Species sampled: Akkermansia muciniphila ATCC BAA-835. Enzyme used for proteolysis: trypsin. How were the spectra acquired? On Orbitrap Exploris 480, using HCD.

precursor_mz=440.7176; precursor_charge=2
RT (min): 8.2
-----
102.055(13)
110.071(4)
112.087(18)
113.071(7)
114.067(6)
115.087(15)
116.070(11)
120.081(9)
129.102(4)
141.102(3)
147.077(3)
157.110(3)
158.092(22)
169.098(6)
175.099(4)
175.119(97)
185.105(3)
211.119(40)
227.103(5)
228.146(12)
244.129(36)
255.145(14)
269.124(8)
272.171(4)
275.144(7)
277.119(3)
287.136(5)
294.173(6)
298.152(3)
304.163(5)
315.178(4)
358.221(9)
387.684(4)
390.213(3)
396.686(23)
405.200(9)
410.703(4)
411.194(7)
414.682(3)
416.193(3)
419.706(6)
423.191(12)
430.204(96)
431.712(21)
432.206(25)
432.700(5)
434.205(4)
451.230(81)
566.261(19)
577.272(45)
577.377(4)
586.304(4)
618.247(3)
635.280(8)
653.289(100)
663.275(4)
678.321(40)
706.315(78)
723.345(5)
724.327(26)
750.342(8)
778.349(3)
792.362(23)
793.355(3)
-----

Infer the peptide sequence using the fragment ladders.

For precursor m/z 440.7176 and charge 2+: neutral mass 879.421 Da.

The y ions, taken from the C-terminus, build up from water plus a proton (19.018):
y1 175.119: +156.101 = R
y2 304.163: +129.044 = E
y3 451.230: +147.067 = F
y4 566.261: +115.031 = D
y5 653.289: +87.028 = S
What is left from the last y ion to MH+: 227.14 = tentatively A + R, or L/I + N, or Q + V, order unknown

b series, reading in from the N-terminus, initial value a proton (1.007):
b2 228.146: +227.139 = tentatively A + R, or L/I + N, or Q + V, order unknown
b3 315.178: +87.032 = S
b4 430.204: +115.026 = D
b5 577.272: +147.068 = F
b6 706.315: +129.043 = E
From the final b ion to the full peptide (MH+, water subtracted): 156.10 = R

What the steps support is [227.139 Da]SDFER; they leave the rest open.

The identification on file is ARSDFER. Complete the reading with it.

Gap 227.139 -> AR (227.138)
Whole peptide: calculated 879.420 Da, measured 879.421.

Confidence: 0.99
Peak annotations:
* 653.289 = y5
* 175.119 = y1
* 430.204 = b4
* 451.230 = y3
* 706.315 = b6
* 577.272 = b5
* 678.321 = a6
* 211.119 = b2-NH3
* 432.206 = parent-NH3(2+)
* 396.686 = y6-NH3(2+)
* 792.362 = y6-NH3
* 158.092 = y1-NH3
* 431.712 = parent-H2O(2+)
* 566.261 = y4
* 112.087 = immonium R-NH3
* 102.055 = immonium E
* 228.146 = b2
* 120.081 = immonium F
* 405.200 = y6(2+)
* 635.280 = y5-H2O
* 304.163 = y2
* 287.136 = y2-NH3
* 434.205 = y3-NH3
* 315.178 = b3
* 298.152 = b3-NH3
* 277.119 = int. FE
* 157.110 = y1-H2O